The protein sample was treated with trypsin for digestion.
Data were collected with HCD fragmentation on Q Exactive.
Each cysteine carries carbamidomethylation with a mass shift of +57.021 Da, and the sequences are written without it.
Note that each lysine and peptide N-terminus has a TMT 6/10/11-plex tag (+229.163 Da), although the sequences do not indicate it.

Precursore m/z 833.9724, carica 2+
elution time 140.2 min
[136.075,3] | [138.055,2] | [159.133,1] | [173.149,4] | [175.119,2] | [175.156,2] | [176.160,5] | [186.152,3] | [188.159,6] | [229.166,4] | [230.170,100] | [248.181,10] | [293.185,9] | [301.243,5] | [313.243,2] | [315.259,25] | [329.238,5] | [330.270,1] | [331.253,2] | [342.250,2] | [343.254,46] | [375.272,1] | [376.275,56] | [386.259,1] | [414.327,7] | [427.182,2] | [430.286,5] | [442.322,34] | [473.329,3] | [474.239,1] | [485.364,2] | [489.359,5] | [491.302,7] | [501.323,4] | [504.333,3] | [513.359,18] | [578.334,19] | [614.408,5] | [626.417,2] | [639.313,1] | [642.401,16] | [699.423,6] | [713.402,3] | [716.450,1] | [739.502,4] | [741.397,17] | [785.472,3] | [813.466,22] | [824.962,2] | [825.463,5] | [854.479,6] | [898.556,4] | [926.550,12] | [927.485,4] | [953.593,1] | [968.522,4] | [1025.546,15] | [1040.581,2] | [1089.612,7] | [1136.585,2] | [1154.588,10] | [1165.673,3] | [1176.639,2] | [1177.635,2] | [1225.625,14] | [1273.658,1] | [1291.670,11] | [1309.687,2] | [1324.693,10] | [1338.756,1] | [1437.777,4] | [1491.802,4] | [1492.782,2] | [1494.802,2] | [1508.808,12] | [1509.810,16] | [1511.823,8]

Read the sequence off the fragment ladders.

Precursor at m/z 833.9724 and 2+, hence neutral mass 1665.930 Da.

Reading from the C-terminal end, the y series starts at water plus a proton (19.018):
y1 376.275: +357.257 = K(+229.16)
y2 491.302: +115.027 = D
y3 578.334: +87.032 = S
y4 741.397: +163.063 = Y
y5 854.479: +113.082 = L/I
y6 968.522: +114.043 = N
y7 1025.546: +57.024 = G
y8 1154.588: +129.042 = E
y9 1225.625: +71.037 = A
y10 1324.693: +99.068 = V
From: last y ion; to: whole peptide (MH+); difference: 342.24 = L/I with the terminal +229.16

Start at 1.007 (a proton) and follow the b series from the N-terminus:
b1 343.254: +342.247 = L/I with the terminal +229.16
b2 442.322: +99.068 = V
b3 513.359: +71.037 = A
b4 642.401: +129.042 = E
b5 699.423: +57.022 = G
b6 813.466: +114.043 = N
b7 926.550: +113.084 = L/I
b8 1089.612: +163.062 = Y
b9 1176.639: +87.027 = S
b10 1291.670: +115.031 = D
Spacing between the final b ion and MH+ minus water: 357.26 = K(+229.16)

Peptide: LVAEGNLYSDK | calculated mass: 1665.934 Da. The mass differences alone cannot distinguish L from I.

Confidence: firm
Assignments: 136.075 = imm. Y | 230.170 = cleaved tag | 315.259 = a1 | 343.254 = b1 | 376.275 = y1 | 414.327 = a2 | 442.322 = b2 | 485.364 = a3 | 491.302 = y2 | 513.359 = b3 | 578.334 = y3 | 614.408 = a4 | 642.401 = b4 | 699.423 = b5 | 741.397 = y4 | 785.472 = a6 | 813.466 = b6 | 824.962 = parent-H2O²⁺ | 825.463 = parent-NH3²⁺ | 854.479 = y5 | 898.556 = a7 | 926.550 = b7 | 968.522 = y6 | 1025.546 = y7 | 1089.612 = b8 | 1136.585 = y8-H2O | 1154.588 = y8 | 1176.639 = b9 | 1225.625 = y9 | 1273.658 = b10-H2O | 1291.670 = b10 | 1324.693 = y10
Another precursor seems to contribute: VTAPDVDLHLK (2+, m/z 833.50): 430.286 = b2 | 489.359 = y2 | 501.323 = b3 | 626.417 = y3 | 713.402 = b5 | 739.502 = y4 | 953.593 = y6 | 1040.581 = b8 | 1165.673 = y8 | 1177.635 = b9